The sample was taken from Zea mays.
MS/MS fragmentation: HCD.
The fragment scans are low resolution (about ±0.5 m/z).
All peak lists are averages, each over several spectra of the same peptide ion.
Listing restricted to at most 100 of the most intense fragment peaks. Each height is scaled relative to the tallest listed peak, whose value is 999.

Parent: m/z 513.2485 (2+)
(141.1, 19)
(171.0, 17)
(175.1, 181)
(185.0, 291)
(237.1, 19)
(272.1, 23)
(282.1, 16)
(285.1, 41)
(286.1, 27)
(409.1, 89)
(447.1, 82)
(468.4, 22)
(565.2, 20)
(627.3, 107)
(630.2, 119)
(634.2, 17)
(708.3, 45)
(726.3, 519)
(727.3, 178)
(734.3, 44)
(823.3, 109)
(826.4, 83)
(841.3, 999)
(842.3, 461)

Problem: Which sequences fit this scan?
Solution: ALDSETYAR [almost certain]

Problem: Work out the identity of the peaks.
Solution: y7 = 841.3, y6 = 726.3, y7 iso1 = 842.3, b2 = 185.0, y1 = 175.1, y6 iso1 = 727.3, y7-H2O or a8 = 823.3, y3 = 409.1, y6-H2O = 708.3, a3 = 272.1, b3-H2O = 282.1

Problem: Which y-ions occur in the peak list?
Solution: y1, y3, y6 and y7.

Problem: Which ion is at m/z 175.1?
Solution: At m/z 175.1: y1, corresponding to the last residue (R), charge 1+.

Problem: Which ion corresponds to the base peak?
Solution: The signal at m/z 841.3 is annotated y7: the last 7 residues (DSETYAR), charge 1+.